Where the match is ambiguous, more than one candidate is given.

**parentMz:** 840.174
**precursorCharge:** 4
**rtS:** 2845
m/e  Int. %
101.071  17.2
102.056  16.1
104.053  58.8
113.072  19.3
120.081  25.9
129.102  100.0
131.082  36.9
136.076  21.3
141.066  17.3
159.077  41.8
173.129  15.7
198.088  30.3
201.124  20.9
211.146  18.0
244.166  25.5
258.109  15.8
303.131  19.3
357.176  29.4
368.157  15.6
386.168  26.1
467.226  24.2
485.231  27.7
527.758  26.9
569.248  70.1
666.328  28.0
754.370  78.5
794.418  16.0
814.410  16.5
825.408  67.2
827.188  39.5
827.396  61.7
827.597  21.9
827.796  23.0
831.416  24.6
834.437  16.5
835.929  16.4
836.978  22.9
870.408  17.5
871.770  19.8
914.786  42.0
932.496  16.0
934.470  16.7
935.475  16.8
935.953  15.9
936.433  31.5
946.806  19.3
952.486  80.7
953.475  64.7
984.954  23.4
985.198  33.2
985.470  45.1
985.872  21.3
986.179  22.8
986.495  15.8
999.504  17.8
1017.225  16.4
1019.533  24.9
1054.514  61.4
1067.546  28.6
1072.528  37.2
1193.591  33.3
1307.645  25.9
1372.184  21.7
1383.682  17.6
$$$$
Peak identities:
101.07 → immonium Q
102.06 → immonium E
104.05 → immonium M
120.08 → immonium F
131.08 → a2
141.07 → b2-H2O
159.08 → b2
173.13 → internal TV-CO
198.09 → b3-H2O
201.12 → internal TV
303.13 → b4
357.18 → internal LEN
386.17 → b5-H2O
485.23 → b6-H2O
527.76 → y10++
569.25 → y5
666.33 → y18+++
754.37 → y7
825.41 → y8
835.93 → p-NH3++++
871.77 → y23+++
914.79 → y24+++
934.47 → y17++
936.43 → y9-NH3
952.49 → y25+++
953.48 → y9
1054.51 → y10
1072.53 → y19++
1193.59 → y21++
1383.68 → y13
ID: GTGSTVLENIELFEKNELSEITQAGKPHQGM
Reliability: 0.99
Not ruled out: -
Mods: none
Chemical formula: C144H233N39O51S
Intensity explained: 55%
Bond coverage: 15 of 30
Protein's organism: Methanococcus maripaludis

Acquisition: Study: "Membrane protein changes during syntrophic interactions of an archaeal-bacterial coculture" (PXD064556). The study covers Nitratidesulfovibrio vulgaris str. Hildenborough and Methanococcus maripaludis S2. Conditions of this sample: treatment: monoculture; material: whole cells; medium: CCMA medium, anaerobic, 37 °C; time: stationary phase. Protease for the digest: trypsin. Measured on Orbitrap Exploris 480 (HCD).